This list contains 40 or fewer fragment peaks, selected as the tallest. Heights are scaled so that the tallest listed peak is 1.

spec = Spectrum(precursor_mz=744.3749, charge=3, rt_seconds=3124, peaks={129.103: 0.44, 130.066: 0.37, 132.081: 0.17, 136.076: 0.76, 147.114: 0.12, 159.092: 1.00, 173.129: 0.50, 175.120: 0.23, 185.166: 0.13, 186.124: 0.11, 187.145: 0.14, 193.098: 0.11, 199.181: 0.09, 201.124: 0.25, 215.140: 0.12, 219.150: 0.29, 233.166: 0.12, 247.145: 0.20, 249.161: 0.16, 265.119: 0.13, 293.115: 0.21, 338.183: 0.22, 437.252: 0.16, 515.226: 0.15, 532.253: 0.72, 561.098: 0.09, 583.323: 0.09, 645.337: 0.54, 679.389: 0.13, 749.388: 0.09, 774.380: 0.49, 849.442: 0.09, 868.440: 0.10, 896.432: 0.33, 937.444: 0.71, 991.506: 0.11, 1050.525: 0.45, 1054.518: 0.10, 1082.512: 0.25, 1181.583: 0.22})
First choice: SLHVLEGC(cam)WVLYELPN(-nh3)YR 0.65
Neutral mass: 2230.103 Da
Identified fragments:
- 136.076: immonium Y
- 159.092: immonium W
- 173.129: a(2)
- 175.120: y(1)
- 201.124: b(2)
- 265.119: int. YE-CO
- 293.115: int. YE
- 338.183: b(3)
- 437.252: b(4)
- 515.226: y(4)-NH3
- 532.253: y(4)
- 645.337: y(5)
- 774.380: y(6)
- 868.440: a(8)
- 896.432: b(8)
- 937.444: y(7)
- 1050.525: y(8)
- 1054.518: a(9)
- 1082.512: b(9)
- 1181.583: b(10)

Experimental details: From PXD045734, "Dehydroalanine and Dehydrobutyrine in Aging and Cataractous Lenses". The analysed material came from Homo sapiens. The sample: material: lens fiber cells; extract: urea-insoluble fraction; lens region: inner nucleus. Proteins were subjected to digestion with trypsin. For these measurements the instrument was Q Exactive and fragmentation was done by HCD.